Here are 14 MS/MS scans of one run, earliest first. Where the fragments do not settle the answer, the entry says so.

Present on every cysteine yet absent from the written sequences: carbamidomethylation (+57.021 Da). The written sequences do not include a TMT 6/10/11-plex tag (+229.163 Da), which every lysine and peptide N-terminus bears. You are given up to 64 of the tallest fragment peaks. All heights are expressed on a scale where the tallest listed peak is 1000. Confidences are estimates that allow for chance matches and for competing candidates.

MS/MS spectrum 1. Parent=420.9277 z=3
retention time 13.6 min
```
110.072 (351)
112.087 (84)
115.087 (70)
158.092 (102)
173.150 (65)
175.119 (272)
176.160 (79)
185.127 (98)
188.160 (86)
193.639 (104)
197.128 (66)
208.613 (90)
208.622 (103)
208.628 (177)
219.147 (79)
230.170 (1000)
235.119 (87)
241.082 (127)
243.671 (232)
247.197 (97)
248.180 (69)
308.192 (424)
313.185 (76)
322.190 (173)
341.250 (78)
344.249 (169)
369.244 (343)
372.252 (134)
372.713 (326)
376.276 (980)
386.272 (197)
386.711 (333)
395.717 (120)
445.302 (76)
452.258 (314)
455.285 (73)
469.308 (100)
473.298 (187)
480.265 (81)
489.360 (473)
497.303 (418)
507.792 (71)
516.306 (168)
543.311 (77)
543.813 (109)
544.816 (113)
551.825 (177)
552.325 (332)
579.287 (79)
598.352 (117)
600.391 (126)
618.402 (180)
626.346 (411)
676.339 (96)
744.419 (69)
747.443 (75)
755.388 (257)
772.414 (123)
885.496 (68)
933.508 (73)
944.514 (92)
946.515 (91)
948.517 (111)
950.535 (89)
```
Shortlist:
1. GREAELK: unlikely, 25%
2. RGEAELK: unlikely, 5%
These differ by one swap of neighbours.
Observed mass: 1259.761 Da
Peak annotations, assuming the first: {"tag ion": 230.17, "y1": 376.28, "y2": 489.36, "b4-NH3": 626.35, "b5++": 386.71, "b5-NH3": 755.39, "y3": 618.40, "b4++": 322.19, "y3-H2O": 600.39, "b5": 772.41, "immonium R-NH3": 112.09, "b4-H2O++": 313.19, "a5": 744.42, "b6": 885.50}

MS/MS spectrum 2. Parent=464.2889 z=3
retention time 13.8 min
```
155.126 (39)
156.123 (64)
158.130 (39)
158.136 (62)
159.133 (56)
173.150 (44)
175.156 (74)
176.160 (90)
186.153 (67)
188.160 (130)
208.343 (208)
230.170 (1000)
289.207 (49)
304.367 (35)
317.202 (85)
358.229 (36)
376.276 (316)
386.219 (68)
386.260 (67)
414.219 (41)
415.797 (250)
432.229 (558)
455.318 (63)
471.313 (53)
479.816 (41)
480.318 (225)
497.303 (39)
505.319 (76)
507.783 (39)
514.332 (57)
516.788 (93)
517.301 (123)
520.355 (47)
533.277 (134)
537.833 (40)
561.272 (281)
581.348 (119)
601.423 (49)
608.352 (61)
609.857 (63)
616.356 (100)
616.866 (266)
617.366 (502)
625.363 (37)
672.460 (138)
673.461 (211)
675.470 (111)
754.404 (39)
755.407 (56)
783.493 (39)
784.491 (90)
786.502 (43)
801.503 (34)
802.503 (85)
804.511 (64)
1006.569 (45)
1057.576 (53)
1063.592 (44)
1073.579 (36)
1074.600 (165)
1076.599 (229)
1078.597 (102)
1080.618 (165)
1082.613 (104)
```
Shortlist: no peptide assigned
Observed mass: 1389.845 Da

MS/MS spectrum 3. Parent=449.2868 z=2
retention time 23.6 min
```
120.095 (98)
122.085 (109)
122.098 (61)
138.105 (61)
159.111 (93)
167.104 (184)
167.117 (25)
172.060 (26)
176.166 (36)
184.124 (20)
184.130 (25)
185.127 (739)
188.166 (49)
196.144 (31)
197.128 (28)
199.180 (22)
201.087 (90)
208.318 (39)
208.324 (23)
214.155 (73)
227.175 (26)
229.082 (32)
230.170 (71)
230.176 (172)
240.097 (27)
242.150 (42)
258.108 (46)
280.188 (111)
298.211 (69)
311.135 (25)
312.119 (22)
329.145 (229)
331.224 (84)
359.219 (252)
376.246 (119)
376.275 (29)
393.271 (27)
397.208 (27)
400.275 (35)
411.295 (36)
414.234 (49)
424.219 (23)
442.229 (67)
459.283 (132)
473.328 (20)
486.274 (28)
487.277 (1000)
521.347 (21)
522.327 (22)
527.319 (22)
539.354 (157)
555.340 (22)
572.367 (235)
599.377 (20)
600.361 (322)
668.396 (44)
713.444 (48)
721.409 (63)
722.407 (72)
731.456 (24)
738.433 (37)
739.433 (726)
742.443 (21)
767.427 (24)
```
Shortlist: unidentified
Observed mass: 896.559 Da

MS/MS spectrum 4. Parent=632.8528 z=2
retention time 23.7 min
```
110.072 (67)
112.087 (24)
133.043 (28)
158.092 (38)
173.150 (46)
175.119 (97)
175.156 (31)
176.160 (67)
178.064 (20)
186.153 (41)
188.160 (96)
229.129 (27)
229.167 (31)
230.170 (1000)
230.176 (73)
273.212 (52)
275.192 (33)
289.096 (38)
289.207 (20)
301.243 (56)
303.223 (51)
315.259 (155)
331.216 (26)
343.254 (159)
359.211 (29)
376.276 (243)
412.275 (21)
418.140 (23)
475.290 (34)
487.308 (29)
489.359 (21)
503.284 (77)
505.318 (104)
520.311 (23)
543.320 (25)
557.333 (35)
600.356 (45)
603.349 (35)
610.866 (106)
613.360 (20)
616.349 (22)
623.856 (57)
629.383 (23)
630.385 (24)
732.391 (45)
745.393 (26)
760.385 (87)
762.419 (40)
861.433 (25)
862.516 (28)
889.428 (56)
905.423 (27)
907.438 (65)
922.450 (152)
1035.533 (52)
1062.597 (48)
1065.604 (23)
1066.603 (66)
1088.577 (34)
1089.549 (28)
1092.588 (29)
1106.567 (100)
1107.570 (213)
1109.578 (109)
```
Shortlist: unassigned
Observed mass: 1263.691 Da

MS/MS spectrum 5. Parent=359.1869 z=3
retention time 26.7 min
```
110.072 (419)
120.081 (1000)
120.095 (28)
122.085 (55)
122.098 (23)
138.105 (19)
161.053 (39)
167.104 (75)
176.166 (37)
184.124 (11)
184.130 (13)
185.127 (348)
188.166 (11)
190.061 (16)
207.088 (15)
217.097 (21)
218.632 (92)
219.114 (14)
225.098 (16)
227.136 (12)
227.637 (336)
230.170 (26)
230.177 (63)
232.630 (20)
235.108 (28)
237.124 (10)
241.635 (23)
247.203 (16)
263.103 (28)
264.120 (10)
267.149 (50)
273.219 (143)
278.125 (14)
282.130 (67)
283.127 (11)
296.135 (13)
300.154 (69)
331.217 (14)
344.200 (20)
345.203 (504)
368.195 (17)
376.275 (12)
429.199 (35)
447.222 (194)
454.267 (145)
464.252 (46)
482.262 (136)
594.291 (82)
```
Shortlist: no reliable match
Observed mass: 1074.539 Da

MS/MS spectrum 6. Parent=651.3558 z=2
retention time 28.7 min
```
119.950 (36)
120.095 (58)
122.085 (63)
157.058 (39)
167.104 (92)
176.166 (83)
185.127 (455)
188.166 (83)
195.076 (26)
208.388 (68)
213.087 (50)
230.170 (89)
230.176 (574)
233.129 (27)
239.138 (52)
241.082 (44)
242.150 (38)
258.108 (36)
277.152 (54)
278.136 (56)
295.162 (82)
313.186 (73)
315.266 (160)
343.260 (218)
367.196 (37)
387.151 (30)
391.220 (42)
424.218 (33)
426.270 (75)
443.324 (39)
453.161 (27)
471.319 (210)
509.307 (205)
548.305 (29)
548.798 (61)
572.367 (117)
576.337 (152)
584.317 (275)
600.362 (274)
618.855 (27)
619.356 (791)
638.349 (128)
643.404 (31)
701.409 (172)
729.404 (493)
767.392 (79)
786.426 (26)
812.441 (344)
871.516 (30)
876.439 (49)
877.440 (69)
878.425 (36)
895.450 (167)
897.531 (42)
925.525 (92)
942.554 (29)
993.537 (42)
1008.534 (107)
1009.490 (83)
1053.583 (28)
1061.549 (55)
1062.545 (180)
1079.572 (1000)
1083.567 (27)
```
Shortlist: unidentified
Observed mass: 1300.697 Da

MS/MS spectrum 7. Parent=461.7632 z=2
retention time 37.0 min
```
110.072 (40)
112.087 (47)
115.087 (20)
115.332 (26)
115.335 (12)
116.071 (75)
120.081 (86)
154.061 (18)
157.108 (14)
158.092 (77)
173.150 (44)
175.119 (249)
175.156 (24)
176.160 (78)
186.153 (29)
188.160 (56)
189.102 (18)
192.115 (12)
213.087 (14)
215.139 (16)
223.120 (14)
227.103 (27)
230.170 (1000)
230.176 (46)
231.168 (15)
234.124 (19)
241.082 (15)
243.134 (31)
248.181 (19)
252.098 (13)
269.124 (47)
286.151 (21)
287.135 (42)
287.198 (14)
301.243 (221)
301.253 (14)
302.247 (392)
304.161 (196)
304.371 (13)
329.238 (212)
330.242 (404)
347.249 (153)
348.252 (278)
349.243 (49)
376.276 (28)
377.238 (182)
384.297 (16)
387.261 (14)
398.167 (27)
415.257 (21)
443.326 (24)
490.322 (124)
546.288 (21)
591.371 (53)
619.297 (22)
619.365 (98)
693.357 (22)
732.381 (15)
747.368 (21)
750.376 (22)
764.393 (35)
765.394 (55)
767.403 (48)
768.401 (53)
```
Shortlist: no peptide assigned
Observed mass: 921.512 Da

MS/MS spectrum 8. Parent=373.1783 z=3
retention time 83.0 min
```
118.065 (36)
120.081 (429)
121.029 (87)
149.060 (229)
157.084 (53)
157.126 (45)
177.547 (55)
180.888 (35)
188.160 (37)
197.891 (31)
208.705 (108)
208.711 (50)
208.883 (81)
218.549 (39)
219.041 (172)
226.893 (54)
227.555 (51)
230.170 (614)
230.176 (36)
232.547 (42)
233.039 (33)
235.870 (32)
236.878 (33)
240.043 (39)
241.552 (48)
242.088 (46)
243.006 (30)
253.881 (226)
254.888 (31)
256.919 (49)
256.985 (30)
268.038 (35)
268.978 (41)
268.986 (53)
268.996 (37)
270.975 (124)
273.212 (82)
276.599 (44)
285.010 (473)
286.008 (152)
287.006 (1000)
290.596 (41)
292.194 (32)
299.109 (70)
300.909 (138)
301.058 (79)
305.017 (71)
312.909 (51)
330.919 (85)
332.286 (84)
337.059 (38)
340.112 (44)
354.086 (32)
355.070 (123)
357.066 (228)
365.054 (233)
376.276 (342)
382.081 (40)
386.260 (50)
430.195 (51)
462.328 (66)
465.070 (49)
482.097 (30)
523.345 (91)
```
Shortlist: not identified
Observed mass: 1116.513 Da

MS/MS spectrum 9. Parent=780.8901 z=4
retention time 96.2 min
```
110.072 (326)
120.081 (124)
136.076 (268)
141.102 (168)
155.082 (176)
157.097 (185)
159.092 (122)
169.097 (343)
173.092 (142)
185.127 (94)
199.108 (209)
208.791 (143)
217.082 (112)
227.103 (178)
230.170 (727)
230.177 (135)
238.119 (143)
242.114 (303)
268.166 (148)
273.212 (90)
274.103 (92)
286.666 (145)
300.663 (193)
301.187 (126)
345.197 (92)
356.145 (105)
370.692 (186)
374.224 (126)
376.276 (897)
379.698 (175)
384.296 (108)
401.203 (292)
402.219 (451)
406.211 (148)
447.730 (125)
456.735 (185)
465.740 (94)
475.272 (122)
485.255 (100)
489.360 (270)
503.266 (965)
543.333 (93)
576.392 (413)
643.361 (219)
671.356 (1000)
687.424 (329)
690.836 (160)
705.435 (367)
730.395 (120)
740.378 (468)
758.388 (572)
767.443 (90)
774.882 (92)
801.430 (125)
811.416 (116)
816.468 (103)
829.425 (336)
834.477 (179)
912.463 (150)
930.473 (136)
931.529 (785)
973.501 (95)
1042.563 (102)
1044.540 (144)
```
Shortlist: no peptide assigned
Observed mass: 3119.531 Da

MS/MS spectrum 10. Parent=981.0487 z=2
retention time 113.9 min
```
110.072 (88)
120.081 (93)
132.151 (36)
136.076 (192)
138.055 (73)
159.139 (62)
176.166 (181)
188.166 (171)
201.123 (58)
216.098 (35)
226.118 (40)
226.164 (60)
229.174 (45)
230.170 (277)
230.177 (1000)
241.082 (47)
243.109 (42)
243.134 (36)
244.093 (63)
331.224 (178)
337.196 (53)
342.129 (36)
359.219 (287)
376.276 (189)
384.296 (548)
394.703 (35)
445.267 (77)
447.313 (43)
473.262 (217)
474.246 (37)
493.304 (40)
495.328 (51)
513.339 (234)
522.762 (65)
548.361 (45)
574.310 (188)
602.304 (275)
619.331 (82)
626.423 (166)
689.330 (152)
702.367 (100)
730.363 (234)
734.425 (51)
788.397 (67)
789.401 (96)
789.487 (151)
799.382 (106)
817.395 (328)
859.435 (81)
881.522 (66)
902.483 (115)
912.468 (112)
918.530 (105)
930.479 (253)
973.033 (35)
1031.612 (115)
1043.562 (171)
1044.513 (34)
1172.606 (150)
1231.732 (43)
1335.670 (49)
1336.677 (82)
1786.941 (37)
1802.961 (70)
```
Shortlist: no peptide assigned
Observed mass: 1960.083 Da

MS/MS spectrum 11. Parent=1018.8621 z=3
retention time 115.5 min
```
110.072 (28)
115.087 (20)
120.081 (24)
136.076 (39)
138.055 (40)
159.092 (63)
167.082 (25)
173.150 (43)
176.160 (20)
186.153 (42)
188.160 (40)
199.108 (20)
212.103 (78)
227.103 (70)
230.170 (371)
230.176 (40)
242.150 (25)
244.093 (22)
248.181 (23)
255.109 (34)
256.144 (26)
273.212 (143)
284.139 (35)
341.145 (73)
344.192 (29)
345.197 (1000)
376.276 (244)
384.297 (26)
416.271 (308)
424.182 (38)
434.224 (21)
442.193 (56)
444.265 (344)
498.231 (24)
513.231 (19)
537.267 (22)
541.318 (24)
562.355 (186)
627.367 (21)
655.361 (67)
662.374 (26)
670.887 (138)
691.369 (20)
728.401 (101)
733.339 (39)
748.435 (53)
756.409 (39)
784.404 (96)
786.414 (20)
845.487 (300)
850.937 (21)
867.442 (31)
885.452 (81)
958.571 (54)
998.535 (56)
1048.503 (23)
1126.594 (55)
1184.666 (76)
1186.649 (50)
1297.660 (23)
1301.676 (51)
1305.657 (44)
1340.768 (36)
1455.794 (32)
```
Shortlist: unassigned
Observed mass: 3053.564 Da

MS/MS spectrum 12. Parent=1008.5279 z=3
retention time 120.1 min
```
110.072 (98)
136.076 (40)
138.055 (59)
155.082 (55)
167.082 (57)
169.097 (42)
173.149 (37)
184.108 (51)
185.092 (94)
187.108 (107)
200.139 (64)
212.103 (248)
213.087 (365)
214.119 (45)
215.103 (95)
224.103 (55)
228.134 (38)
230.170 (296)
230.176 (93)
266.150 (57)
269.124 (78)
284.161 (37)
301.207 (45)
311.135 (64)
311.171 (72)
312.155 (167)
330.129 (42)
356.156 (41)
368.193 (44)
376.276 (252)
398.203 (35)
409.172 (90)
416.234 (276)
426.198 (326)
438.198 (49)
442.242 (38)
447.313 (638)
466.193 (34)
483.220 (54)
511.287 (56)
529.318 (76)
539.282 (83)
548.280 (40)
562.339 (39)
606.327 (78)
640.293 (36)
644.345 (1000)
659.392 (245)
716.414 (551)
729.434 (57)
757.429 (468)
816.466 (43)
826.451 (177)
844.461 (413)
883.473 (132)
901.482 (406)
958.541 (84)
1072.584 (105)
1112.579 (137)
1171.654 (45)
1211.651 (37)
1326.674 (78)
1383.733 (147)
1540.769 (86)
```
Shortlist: no confident match
Observed mass: 3022.562 Da

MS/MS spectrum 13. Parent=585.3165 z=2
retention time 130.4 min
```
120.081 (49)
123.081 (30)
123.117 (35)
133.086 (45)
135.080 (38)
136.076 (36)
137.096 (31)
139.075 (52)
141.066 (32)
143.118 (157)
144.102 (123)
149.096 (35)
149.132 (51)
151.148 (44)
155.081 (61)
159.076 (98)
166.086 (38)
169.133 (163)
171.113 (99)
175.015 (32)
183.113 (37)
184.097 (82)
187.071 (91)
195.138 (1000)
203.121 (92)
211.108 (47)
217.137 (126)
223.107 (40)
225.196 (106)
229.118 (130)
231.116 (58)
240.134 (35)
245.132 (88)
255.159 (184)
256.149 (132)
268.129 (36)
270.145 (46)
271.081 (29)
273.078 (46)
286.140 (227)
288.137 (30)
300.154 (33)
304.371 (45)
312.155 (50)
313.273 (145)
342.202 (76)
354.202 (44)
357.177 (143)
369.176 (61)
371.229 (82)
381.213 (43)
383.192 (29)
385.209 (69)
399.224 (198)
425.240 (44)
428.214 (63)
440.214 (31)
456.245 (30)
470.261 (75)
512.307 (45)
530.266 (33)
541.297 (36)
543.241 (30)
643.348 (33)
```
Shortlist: not identified
Observed mass: 1168.618 Da

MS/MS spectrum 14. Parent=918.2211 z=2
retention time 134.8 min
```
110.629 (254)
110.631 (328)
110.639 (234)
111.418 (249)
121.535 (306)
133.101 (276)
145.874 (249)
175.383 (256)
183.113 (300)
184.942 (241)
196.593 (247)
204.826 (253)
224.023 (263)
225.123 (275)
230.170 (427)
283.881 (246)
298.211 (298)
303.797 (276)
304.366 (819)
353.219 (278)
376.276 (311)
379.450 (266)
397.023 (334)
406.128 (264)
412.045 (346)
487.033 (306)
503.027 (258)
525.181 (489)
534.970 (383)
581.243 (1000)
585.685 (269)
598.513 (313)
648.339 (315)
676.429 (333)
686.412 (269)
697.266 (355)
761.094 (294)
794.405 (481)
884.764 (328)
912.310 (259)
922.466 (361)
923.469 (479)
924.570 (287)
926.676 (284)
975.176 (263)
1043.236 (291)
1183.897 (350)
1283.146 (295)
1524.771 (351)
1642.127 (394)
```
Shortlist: no confident match
Observed mass: 1834.428 Da

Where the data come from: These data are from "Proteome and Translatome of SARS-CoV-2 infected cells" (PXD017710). In terms of species, the sample is from Homo sapiens. Human cells were infected with SARS-CoV-2 and their proteome and translatome were profiled at 2, 6, 10 and 24 hours after infection. Samples were multiplexed with TMT labelling, with a bridge channel of control sample, and the pooled multiplex was fractionated by high-pH reversed-phase chromatography. Conditions of this sample: run type: fraction series; material: cells; fraction: 3. Cleaved with trypsin. Data were collected with HCD fragmentation on Q Exactive HF.